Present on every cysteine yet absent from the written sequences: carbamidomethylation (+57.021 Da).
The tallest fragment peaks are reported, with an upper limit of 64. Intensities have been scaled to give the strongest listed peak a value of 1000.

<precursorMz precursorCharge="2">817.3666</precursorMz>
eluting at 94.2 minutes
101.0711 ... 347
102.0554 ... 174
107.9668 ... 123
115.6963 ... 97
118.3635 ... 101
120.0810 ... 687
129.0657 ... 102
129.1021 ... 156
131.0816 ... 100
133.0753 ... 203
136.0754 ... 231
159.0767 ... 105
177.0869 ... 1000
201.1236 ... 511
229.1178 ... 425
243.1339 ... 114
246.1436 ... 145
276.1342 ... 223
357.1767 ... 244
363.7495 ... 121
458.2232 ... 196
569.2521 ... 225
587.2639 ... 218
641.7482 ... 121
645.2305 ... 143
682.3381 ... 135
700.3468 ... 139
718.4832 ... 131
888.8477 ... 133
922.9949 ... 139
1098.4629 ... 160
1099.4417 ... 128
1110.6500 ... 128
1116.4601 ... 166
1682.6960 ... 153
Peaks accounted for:
| m/z | ion |
|---|---|
| 177.0869 | y2 +SA |
| 229.1178 | b2 +DL |
| 357.1767 | b3 +Q |
| 458.2232 | b4 +T |
| 587.2639 | b5 +E |
| 700.3468 | b6 +I |
| 1116.4601 | b10 |
| 159.0767 | y2-18 |
| 569.2521 | b5-18 |
| 682.3381 | b6-18 |
| 1098.4629 | b10-18 |
| 1099.4417 | b10-17 |
| 201.1236 | a2 |
| 243.1339 | internal-EI |
| 101.0711 | immonium Q |
| 102.0554 | immonium E |
Possible peptides:
- DLQTEIDDGEVEISA 0.90
Precursor error: -11.0 ppm | Backbone bonds with an ion: 7 of 14 | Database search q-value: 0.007 | Stretches of unproven order: D1-L2, D7-E10, V11-I13, S14-A15

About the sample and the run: Species listed for the study: Physcomitrium patens and Arabidopsis thaliana. The digestion used trypsin. Data were collected on Q Exactive.